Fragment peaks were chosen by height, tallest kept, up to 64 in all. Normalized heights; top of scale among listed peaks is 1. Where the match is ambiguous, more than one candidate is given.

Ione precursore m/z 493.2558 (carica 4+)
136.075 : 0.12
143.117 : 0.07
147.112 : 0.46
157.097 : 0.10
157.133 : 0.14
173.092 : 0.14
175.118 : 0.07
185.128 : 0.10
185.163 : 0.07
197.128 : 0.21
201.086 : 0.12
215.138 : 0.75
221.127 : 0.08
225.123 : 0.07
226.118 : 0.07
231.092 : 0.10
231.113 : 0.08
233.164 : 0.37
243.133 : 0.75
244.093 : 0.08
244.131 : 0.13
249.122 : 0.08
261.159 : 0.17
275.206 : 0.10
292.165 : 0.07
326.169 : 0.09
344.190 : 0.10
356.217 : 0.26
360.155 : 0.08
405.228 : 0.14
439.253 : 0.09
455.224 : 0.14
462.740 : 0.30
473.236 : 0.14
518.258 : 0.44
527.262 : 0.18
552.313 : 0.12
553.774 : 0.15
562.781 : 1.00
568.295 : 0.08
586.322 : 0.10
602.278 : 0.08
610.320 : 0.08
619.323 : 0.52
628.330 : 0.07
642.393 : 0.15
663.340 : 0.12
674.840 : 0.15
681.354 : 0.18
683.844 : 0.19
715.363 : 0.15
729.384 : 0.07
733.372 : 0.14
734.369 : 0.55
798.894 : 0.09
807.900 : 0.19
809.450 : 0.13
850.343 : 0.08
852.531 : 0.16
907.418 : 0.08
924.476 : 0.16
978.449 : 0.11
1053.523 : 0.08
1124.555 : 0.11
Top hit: LELFTELAEDKENYKK
Estimated probability: 0.99
Modifications: none | Monoisotopic mass: 1969.0044 Da | Mass error: -5.2 ppm | Intensity explained: 80% | Source protein: Heat shock protein HSP 90-alpha (HSP90AA1, P07900) | Protein positions: 421-436 | Measured neutral mass: 1968.994 Da
Peak assignments: y1 +K at 147.112, y2 +K at 275.206, y4 +NY at 552.313, y5 +E at 681.354, y6 +K at 809.450, y6++ at 405.228, y7 +D at 924.476, y7++ at 462.740, y8 +E at 1053.523, y8++ at 527.262, y9 +A at 1124.555, y9++ at 562.781, y10++ +L at 619.323, y11++ +E at 683.844, y12++ +T at 734.369, y13++ +F at 807.900, b2 +LE at 243.133, b3 +L at 356.217, b6 +FTE at 733.372, y5-H2O at 663.340, y8-H2O++ at 518.258, y9-H2O++ at 553.774, y10-H2O++ at 610.320, y11-H2O++ at 674.840, y13-H2O++ at 798.894, b2-H2O at 225.123, b5-H2O at 586.322, b6-H2O at 715.363, a2 at 215.138, int(LA-CO) at 157.133, int(AE-CO) at 173.092, int(LA) at 185.128, int(AE) at 201.086, int(FT-CO) at 221.127, int(FT-H2O) at 231.113, int(LF-CO) at 233.164, int(EN) at 244.093, int(FT) at 249.122, int(LF) at 261.159, int(YK) at 292.165, imm(Y) at 136.075

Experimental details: Taxon: Homo sapiens. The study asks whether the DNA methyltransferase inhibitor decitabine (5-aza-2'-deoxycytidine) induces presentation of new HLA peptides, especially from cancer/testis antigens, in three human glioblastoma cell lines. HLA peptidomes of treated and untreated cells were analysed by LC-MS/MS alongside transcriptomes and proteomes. The experiment used HCD for fragmentation.